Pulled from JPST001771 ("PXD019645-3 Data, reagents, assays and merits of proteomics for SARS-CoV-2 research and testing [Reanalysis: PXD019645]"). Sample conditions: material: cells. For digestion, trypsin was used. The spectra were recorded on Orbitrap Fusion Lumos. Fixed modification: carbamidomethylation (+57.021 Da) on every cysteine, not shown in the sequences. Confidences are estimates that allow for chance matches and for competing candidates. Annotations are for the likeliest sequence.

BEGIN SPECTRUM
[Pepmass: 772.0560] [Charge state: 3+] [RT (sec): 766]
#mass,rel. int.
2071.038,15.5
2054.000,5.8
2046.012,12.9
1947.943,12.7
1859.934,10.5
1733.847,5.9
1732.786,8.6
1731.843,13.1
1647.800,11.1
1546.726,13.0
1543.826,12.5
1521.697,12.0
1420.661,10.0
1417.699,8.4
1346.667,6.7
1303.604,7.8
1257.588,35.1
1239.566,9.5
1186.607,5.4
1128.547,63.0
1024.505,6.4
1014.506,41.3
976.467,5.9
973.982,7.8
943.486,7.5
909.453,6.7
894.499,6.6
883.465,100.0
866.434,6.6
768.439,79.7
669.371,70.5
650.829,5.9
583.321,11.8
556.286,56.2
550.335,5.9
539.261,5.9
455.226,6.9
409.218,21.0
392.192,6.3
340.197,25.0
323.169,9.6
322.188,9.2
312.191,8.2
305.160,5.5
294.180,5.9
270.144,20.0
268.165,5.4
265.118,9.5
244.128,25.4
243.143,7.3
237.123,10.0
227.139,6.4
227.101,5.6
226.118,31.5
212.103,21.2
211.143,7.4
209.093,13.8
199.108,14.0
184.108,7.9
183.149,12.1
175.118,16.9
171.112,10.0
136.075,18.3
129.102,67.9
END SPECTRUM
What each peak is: 175.118 [y_1 +R] | 322.188 [y_2 +F] | 409.218 [y_3 +S] | 556.286 [y_4 +F] | 669.371 [y_5 +L] | 768.439 [y_6 +V] | 883.465 [y_7 +D] | 1014.506 [y_8 +M] | 1128.547 [y_9 +N] | 1257.588 [y_10 +E] | 1420.661 [y_11 +Y] | 1521.697 [y_12 +T] | 1731.843 [y_14 +PL] | 1859.934 [y_15 +K] | 2071.038 [y_17 +PN] | 244.128 [b_2 +KD] | 455.226 [b_4 +PN] | 583.321 [b_5 +K] | 894.499 [b_8 +PLT] | 1186.607 [b_10 +YE] | 650.829 [b_11++ +N] | 1546.726 [b_13 +MD] | 305.160 [y_2-NH3] | 392.192 [y_3-NH3] | 539.261 [y_4-NH3] | 2054.000 [y_17-NH3] | 226.118 [b_2-H2O] | 227.101 [b_2-NH3] | 323.169 [b_3-H2O] | 183.149 [internal PL-CO] | 184.108 [internal PN-CO] | 211.143 [internal PL] | 212.103 [internal PN] | 237.123 [internal TY-CO] | 243.143 [internal NK] | 265.118 [internal TY] | 294.180 [internal PLT-H2O] | 312.191 [internal PLT] | 340.197 [internal PNK] | 550.335 [internal PNKPL] | 136.075 [imm. Y]
Sequences that fit:
1. KDPNKPLTYENMDVLFSFR | firm, 99%
Modifications: none | Chemical formula: C105H160N26O31S | Error: -0.1 ppm | Cleavages seen: 15 of 18 | Observed mass: 2313.146 Da